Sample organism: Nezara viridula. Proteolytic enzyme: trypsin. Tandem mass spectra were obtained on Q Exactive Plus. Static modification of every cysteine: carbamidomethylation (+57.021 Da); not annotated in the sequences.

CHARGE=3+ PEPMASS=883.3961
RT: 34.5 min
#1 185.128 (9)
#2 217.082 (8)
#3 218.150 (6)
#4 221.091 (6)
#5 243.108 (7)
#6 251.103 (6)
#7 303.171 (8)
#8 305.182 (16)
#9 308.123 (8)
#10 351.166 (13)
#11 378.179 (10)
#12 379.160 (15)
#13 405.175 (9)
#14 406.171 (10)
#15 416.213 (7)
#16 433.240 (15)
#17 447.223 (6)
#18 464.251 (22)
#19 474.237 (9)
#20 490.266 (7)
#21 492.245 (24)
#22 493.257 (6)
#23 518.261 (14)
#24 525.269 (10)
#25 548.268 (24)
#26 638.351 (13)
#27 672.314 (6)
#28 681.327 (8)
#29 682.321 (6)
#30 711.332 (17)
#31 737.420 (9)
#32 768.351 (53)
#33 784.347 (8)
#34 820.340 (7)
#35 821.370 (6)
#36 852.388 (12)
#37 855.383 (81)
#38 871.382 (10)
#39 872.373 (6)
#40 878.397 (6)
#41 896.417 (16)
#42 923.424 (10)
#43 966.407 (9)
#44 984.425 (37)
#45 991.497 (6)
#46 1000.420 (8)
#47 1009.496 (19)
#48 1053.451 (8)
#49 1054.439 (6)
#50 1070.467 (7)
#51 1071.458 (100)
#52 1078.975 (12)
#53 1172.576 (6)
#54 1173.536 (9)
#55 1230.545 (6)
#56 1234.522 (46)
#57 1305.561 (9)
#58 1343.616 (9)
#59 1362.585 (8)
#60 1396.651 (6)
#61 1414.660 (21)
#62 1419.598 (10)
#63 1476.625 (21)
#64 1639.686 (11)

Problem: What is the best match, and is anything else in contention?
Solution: IASGYPSYGIYGGGAYSESGYDQSAK, probability 0.99

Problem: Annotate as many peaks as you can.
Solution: 1071.458: y10, 855.383: y8, 768.351: y7, 1234.522: y11, 984.425: y9, 492.245: b5, 548.268: y5, 464.251: a5, 1476.625: y15, 1414.660: b15, 1009.496: b10, 711.332: y6, 896.417: b9, 305.182: y3, 379.160: int. ASGY, 433.240: y4, 518.261: int. PSYGI, 1078.975: y21(2+), 1639.686: y16, 1419.598: y14, 185.128: b2, 966.407: y9-H2O, 1343.616: b14, 405.175: int. SGYP, 1305.561: y12, 474.237: b5-H2O, 308.123: int. SGY, 1362.585: y13, 681.327: int. PSYGIY, 217.082: int. SE, 1053.451: y10-H2O, 416.213: y4-NH3, 243.108: int. GGGA, 1070.467: y21-NH3(2+), 820.340: y16(2+), 1396.651: b15-H2O, 1054.439: y10-NH3, 991.497: b10-H2O, 218.150: y2, 221.091: int. GY, 878.397: b9-H2O, 251.103: int. SY

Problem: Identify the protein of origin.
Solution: Uncharacterized protein (NEZAVI_LOCUS13122, A0A9P0MRR1), residues 726 to 751.